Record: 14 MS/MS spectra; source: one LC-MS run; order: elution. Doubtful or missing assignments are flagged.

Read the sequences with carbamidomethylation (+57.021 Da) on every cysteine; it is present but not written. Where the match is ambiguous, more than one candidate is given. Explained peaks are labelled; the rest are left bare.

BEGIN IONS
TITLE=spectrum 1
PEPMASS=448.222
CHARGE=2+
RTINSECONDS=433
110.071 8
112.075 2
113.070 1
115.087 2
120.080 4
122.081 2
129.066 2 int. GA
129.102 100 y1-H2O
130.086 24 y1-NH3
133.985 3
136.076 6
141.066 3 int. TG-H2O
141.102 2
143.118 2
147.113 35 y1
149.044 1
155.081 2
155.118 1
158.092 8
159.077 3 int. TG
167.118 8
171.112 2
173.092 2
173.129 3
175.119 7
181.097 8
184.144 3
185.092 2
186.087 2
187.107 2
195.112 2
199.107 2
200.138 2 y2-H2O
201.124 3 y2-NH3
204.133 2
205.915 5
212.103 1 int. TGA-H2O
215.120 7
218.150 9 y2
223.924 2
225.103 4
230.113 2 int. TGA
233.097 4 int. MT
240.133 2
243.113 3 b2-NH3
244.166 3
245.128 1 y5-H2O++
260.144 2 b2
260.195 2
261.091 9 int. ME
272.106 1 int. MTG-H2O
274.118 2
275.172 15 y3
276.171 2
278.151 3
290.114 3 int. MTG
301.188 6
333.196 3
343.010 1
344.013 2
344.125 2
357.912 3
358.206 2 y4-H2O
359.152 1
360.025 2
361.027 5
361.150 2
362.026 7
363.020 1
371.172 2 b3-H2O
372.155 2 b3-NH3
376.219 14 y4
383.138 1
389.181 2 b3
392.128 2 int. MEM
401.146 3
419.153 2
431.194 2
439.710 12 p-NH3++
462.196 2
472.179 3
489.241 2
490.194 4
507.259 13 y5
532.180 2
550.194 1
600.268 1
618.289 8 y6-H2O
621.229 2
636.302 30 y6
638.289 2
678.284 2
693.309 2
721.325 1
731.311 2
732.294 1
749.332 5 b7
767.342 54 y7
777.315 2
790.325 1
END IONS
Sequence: KMEMTGAK (prob. 0.99)
Residues the ladder does not order: none

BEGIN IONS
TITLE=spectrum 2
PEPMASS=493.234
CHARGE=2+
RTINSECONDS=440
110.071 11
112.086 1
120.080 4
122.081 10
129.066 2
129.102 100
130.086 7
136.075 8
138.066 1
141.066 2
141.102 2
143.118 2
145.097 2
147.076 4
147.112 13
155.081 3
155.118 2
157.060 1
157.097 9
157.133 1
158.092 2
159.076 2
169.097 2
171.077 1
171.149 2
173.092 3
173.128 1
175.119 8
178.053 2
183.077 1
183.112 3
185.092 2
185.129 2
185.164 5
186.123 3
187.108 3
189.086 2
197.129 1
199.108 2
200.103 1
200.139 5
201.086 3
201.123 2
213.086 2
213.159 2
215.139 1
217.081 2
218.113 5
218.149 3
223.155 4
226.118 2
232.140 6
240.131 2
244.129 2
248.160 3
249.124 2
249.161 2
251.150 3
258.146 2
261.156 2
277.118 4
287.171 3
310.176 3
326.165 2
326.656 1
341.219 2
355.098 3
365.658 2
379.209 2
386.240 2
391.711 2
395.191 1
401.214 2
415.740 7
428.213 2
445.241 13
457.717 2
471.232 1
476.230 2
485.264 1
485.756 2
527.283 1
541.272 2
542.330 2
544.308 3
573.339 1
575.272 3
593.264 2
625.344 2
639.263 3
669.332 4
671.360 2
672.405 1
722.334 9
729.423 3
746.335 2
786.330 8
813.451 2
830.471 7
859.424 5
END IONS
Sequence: unassigned

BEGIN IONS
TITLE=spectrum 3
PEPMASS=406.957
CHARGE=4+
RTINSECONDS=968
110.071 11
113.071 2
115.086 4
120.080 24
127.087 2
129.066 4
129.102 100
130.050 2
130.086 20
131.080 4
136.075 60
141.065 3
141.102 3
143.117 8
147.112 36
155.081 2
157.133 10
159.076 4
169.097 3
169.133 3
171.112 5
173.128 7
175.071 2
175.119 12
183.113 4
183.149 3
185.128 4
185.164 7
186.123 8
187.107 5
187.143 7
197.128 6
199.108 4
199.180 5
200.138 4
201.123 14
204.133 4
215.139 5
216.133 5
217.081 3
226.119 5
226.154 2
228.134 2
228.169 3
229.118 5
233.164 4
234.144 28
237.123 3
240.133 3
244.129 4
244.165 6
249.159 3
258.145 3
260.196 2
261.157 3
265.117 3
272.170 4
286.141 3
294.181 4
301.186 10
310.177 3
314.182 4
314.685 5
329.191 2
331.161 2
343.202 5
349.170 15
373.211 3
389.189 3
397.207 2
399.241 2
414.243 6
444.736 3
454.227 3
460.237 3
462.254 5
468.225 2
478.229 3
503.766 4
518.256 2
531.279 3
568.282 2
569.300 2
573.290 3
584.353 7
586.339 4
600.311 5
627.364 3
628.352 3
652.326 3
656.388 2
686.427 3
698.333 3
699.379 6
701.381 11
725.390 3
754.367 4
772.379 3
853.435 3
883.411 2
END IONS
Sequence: unknown

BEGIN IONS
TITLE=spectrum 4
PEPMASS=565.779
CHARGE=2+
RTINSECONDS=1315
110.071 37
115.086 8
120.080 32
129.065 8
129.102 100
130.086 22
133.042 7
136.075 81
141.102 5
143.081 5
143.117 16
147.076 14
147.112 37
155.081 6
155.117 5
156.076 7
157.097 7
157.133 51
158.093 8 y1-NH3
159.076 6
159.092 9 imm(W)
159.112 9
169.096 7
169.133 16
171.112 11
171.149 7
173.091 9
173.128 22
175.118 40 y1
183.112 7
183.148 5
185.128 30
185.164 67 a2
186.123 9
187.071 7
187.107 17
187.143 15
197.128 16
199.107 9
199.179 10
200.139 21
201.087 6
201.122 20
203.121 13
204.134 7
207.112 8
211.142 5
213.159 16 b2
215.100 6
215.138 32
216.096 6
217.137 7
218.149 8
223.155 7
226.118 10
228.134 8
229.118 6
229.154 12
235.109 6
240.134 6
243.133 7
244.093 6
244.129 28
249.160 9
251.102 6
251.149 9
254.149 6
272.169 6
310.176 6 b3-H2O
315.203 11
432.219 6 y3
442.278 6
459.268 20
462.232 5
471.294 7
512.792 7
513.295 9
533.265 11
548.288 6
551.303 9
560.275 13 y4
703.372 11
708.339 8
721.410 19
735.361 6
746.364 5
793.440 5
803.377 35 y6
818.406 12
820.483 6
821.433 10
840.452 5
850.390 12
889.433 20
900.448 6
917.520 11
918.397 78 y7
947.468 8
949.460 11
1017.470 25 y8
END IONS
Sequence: IVDGWQQER (prob. 0.90)
Residues the ladder does not order: G4-W5, Q7-E8

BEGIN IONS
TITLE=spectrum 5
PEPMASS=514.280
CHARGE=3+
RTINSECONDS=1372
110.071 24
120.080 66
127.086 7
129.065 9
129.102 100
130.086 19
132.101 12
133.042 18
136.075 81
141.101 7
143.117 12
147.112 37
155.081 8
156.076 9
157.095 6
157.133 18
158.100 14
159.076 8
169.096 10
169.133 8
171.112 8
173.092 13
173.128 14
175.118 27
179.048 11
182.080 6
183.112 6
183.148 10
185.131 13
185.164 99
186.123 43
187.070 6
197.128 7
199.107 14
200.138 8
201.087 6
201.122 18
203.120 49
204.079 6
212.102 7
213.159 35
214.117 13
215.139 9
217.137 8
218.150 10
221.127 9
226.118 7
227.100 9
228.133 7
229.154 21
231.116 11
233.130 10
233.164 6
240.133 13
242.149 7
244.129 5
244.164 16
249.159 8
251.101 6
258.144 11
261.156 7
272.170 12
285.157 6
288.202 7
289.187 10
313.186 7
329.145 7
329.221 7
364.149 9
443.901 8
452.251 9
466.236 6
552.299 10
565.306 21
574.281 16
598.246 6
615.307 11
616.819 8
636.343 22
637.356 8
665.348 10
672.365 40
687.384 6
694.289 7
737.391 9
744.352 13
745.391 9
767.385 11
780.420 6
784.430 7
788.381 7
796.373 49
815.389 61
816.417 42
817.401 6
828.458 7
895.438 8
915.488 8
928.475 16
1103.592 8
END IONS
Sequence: unidentified

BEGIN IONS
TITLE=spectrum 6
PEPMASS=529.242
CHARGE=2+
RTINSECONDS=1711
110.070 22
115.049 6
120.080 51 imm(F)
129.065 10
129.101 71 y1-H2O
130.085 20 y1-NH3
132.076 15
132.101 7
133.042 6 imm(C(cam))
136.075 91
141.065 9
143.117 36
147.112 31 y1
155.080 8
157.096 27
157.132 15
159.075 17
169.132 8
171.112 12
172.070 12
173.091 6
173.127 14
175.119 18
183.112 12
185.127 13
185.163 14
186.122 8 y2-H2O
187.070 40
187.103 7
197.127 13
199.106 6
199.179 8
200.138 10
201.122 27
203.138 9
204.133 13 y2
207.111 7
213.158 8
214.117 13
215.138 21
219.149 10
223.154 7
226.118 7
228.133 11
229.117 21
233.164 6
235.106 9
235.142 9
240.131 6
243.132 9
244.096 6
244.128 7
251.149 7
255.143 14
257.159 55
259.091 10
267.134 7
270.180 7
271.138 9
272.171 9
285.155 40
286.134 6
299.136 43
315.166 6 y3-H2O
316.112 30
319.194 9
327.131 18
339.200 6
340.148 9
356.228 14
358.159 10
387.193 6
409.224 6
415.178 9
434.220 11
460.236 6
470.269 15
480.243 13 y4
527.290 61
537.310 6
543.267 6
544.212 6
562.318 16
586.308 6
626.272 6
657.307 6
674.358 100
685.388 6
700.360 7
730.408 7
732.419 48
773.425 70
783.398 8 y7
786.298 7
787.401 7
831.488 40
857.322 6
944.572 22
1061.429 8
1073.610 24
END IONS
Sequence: NCGFVFEGK (prob. 0.60)

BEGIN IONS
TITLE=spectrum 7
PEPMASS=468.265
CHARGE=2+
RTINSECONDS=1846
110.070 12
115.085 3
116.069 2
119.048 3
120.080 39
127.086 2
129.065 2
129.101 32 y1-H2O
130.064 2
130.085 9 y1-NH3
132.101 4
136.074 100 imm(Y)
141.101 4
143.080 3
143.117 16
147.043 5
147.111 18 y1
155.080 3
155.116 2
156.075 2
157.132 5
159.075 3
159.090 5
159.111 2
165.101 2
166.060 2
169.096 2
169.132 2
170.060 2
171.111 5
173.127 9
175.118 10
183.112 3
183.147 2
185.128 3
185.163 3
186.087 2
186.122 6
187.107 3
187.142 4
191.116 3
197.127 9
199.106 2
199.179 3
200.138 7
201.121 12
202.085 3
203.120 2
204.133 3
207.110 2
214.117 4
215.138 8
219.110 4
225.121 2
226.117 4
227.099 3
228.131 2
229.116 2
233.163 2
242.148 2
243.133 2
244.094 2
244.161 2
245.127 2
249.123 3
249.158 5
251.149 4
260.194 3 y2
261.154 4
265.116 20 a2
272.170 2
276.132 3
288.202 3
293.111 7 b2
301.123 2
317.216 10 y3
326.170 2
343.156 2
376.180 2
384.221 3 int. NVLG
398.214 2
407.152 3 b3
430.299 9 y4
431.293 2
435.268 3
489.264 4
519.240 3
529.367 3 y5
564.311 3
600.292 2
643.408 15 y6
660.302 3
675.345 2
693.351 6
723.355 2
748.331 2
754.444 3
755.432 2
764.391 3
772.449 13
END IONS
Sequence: EYNVLGIK (prob. 0.55) or YENVLGIK (prob. 0.35)

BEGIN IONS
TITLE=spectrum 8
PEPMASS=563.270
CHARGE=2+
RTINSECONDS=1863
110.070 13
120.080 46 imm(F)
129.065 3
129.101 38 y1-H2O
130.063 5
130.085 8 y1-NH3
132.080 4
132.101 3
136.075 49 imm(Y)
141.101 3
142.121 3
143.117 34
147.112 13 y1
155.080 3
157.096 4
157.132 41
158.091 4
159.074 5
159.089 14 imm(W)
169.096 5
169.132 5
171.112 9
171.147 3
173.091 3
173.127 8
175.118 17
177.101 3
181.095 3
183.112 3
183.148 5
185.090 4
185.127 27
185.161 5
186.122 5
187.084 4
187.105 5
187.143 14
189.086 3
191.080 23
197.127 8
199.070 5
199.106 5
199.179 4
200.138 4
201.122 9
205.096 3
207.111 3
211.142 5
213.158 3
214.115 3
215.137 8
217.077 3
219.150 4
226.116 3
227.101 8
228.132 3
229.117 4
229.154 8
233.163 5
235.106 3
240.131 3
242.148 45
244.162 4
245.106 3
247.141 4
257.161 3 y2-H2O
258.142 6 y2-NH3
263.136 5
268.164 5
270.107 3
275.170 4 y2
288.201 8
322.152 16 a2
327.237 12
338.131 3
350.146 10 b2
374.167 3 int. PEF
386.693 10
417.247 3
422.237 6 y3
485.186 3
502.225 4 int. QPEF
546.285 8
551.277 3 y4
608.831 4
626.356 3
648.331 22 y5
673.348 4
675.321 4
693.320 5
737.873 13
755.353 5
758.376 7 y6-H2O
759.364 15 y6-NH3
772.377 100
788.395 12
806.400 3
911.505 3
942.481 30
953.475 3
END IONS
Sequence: YWQPEFQK (prob. 0.95)
Residues the ladder does not order: Y1-W2

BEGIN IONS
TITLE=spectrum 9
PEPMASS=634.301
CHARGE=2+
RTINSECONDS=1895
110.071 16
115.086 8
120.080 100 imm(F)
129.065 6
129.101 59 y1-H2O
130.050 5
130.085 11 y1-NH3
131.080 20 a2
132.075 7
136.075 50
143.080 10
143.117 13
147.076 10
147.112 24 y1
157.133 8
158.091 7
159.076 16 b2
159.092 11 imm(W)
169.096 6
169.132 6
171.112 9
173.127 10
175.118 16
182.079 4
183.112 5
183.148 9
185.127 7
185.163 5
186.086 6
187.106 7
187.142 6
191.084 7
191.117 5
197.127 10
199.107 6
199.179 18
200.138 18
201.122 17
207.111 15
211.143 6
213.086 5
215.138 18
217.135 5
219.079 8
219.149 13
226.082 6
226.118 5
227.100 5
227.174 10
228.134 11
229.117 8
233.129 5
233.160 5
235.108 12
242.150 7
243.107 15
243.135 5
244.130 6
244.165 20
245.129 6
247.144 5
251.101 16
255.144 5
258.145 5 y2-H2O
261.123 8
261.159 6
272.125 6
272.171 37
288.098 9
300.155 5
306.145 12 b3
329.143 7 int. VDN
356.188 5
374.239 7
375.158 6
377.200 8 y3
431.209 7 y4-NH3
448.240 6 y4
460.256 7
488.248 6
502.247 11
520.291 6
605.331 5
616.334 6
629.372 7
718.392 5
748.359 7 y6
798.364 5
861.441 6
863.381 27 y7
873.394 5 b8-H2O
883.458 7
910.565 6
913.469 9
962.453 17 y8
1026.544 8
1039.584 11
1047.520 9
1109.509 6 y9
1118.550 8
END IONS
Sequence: SAFVDNWATEK (prob. 0.95)
Residues the ladder does not order: S1-A2, N6-W7, T9-E10

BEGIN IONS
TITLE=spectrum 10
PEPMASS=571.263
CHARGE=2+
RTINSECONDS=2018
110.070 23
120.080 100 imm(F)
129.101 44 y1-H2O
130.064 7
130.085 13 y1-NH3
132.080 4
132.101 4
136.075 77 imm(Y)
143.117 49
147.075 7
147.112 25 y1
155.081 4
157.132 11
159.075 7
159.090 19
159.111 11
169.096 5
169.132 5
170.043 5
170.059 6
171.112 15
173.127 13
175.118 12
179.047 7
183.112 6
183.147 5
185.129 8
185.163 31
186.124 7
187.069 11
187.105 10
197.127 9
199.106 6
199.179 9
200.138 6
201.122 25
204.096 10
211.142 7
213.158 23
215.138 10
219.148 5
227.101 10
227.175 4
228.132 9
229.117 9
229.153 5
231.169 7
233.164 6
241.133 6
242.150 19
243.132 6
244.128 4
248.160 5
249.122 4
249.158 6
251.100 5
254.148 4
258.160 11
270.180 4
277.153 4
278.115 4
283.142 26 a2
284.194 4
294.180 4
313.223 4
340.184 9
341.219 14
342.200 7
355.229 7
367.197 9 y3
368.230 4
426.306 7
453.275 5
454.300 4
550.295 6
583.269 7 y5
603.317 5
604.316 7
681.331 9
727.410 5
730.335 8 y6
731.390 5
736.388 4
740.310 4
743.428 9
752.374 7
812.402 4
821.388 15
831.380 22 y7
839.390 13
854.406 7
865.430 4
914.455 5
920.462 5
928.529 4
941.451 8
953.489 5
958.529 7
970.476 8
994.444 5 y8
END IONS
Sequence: FYTFTDGYK (prob. 0.90)
Residues the ladder does not order: T5-D6, G7-Y8

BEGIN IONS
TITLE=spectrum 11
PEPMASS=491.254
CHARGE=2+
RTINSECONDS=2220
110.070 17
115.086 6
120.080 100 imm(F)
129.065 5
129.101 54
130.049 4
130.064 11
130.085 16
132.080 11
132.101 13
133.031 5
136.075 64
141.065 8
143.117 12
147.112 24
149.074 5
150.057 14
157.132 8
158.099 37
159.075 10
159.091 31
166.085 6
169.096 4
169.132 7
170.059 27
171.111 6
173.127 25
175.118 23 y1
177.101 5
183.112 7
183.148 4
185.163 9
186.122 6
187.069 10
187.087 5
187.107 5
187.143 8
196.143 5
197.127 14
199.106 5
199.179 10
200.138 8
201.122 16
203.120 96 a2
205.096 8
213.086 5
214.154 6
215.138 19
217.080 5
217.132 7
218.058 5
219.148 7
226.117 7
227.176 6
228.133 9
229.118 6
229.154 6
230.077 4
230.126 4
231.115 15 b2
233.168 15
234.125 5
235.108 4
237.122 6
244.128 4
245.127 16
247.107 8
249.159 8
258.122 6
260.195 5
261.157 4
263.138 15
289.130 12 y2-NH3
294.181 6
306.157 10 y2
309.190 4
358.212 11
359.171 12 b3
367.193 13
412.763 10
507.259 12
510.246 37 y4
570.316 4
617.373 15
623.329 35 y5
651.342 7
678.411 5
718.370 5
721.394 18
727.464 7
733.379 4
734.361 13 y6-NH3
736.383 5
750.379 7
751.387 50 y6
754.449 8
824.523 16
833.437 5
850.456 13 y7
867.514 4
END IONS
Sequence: MVQIGFMR (prob. 0.90)
Residues the ladder does not order: G5-F6

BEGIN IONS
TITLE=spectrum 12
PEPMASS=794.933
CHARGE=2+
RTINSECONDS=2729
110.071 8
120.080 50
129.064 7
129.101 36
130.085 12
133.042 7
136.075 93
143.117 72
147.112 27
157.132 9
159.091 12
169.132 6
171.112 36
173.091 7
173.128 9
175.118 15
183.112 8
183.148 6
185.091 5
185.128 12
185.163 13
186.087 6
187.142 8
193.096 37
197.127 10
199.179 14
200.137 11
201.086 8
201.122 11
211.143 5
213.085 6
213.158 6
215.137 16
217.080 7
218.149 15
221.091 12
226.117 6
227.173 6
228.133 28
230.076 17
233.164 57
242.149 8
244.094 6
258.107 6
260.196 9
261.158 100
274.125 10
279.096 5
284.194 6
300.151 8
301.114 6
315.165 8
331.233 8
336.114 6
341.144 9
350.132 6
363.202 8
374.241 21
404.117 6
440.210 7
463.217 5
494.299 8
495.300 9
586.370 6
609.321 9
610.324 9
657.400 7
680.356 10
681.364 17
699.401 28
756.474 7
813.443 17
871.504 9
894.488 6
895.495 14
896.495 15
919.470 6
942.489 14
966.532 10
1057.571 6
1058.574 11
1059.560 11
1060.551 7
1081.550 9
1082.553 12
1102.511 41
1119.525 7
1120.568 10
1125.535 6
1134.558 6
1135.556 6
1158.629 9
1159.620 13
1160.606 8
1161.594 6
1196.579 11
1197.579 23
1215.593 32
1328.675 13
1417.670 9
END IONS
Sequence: no peptide assigned

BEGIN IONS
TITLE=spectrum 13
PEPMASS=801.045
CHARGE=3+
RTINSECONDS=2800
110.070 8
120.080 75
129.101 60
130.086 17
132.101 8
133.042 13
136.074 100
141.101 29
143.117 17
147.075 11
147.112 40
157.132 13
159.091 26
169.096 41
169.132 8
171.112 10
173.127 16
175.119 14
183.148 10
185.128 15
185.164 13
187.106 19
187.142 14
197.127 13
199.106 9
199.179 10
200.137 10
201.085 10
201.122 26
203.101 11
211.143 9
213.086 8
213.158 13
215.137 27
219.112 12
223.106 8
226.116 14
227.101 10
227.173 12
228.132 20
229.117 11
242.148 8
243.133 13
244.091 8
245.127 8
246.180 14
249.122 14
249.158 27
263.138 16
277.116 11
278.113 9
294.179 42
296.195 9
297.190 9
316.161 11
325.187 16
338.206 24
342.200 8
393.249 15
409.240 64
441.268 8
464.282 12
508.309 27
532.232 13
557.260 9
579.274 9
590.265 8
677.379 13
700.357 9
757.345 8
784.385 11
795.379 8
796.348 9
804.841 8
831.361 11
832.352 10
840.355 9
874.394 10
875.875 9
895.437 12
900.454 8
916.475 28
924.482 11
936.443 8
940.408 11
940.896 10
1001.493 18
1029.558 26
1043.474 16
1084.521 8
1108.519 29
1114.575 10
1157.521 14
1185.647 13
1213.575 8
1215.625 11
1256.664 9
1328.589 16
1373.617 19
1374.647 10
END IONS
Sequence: no reliable match

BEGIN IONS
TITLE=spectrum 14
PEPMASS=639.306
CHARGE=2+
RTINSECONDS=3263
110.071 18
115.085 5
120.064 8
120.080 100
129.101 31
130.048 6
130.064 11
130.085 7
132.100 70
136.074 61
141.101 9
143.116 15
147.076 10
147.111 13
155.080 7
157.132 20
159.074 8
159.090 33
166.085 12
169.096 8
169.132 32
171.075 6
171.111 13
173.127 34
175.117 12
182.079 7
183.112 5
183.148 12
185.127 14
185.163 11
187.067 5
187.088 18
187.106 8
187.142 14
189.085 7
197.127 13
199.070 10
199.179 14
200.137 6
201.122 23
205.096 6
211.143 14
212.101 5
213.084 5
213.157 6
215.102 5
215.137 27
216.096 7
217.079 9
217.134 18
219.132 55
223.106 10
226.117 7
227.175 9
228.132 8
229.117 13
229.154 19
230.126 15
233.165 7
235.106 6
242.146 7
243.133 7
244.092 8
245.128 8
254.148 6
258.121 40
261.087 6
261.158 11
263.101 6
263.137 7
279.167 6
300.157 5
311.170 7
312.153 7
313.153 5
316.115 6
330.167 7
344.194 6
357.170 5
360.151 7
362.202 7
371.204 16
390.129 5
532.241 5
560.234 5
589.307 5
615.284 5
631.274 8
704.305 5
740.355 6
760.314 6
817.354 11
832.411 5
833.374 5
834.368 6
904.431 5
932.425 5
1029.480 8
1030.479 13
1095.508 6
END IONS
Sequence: unknown

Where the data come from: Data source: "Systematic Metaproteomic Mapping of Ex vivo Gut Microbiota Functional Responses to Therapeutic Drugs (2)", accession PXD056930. Experimental condition: organism: human gut metagenome; material: feces (ex vivo cultured gut microbiota). Cleaved with trypsin. Acquired on Orbitrap Exploris 480 with HCD.